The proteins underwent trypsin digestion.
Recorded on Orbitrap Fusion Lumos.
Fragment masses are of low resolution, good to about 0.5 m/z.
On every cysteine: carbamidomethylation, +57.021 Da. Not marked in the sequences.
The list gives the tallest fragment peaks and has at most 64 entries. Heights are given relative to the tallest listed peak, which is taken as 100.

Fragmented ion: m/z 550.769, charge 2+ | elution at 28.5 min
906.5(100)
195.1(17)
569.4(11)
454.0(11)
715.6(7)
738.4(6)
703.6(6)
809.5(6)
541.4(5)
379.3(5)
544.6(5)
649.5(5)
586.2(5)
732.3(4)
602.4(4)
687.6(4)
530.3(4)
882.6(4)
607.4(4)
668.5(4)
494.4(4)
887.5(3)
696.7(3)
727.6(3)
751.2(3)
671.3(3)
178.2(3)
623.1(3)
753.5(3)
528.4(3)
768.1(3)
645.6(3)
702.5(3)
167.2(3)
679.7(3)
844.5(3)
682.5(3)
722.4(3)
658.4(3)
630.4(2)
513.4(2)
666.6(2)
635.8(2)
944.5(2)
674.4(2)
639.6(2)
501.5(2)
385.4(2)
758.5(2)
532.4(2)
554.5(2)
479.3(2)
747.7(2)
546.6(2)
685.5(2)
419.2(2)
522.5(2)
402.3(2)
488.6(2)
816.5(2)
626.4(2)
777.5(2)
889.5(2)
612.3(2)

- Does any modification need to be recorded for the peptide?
  Modifications to report: none.

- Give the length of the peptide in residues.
  Residue count: 10.

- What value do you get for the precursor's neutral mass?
  The m/z less the proton mass (1.00728), all multiplied by 2, is 1099.523 Da.

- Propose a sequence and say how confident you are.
  GHPAMLDGFR (99%)

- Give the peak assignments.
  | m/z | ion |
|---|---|
| 906.5 | y8 |
| 195.1 | b2 |
| 454.0 | y8++ |
| 738.4 | y6 |
| 809.5 | y7 |
| 379.3 | y3 |
| 167.2 | a2 |
| 722.4 | b7 |
| 889.5 | y8-NH3 |

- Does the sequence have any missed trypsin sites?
  No.